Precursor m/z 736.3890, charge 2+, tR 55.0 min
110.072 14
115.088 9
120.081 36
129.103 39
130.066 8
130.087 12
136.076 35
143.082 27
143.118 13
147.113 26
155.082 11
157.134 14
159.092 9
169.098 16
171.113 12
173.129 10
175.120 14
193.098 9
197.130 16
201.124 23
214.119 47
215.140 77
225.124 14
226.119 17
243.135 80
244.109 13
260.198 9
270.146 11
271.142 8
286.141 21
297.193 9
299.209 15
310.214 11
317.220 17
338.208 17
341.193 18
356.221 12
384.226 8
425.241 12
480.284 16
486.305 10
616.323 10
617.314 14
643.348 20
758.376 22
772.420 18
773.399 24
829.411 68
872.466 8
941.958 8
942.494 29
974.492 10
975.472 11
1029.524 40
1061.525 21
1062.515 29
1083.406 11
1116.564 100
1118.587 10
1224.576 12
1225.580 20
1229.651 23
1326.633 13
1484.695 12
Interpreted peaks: 147.11 y1 | 260.20 y2 | 317.22 y3 | 480.28 y4 | 643.35 y5 | 758.38 y6 | 829.41 y7 | 942.49 y8 | 1029.52 y9 | 1116.56 y10 | 1229.65 y11 | 243.14 b2 | 356.22 b3 | 129.10 y1-H2O | 130.09 y1-NH3 | 299.21 y3-H2O | 225.12 b2-H2O | 338.21 b3-H2O | 425.24 b4-H2O | 974.49 b9-H2O | 215.14 a2 | 143.12 int(GI-CO) | 171.11 int(GI) | 173.13 int(IS-CO) | 201.12 int(IS) | 136.08 immonium Y
Call: ELISSIADYYGIK
P(correct): 99%
Other candidates: nothing close
PTMs: none
Chemical formula: C68H106N14O22
Theoretical neutral mass: 1470.7606 Da
Matched intensity: 57%
From protein: Probable methyltransferase-like protein 25 (METTL25, Q8N6Q8)
Residues: 164-176
Order taken from the database: E1-L2

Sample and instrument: Species sampled: Homo sapiens. Fragmentation method: HCD.